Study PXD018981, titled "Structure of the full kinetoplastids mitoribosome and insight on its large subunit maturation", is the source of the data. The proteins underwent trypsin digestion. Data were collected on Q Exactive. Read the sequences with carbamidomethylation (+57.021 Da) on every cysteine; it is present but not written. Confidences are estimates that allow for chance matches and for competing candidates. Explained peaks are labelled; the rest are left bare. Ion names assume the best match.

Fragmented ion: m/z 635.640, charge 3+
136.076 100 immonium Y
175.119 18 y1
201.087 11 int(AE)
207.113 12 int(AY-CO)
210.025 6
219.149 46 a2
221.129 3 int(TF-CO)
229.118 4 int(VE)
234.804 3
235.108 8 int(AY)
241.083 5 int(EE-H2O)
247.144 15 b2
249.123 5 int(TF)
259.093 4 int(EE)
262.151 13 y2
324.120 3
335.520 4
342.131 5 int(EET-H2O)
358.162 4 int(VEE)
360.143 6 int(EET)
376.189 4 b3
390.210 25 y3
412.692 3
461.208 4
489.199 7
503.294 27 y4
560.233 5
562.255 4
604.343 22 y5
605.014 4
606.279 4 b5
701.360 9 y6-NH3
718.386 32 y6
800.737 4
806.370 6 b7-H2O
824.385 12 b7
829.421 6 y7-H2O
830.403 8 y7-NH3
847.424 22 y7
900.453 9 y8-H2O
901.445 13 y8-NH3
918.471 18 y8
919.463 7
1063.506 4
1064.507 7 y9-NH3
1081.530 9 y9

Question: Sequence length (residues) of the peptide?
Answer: Residue count: 16.

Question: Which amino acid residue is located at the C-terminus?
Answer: Arginine, symbol R.

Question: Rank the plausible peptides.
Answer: FVEETFAYAENTLQSR, probability 0.99

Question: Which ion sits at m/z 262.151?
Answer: For m/z 262.151, the assignment is y2: the last 2 residues (SR), charge 1+.